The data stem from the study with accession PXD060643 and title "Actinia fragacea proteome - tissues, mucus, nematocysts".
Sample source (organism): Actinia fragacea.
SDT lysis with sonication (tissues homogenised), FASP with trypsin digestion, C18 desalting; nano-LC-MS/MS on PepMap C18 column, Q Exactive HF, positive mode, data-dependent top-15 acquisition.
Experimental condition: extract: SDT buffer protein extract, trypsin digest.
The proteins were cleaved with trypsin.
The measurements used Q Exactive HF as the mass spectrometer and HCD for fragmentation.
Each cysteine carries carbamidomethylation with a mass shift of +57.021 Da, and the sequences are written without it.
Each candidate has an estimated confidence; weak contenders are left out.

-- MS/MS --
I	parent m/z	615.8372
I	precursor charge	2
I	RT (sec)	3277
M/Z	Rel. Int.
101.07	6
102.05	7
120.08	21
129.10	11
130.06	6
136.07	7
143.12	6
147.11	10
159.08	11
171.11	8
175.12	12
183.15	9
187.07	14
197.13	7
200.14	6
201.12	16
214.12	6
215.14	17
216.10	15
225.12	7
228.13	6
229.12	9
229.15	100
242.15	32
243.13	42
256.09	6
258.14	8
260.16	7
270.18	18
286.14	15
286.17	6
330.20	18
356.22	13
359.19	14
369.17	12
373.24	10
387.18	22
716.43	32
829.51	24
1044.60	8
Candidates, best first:
1. GESQLVSLLER 85%
Molecular formula: C52H91N15O19
Monoisotopic mass: 1229.6616 Da
Precursor mass error: -1.4 ppm
Matched intensity: 20%
Bond coverage: 4 of 10
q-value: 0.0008
Precursor neutral mass: 1229.660 Da
Stretches of unproven order: G1-E2, S3-Q4, V6-E10
Marked peaks: imm(Q) 101.07, imm(E) 102.05, a2 159.08, y1 175.12, b2 187.07, b3-H2O 256.09, y6 716.43, y7 829.51, y9 1044.60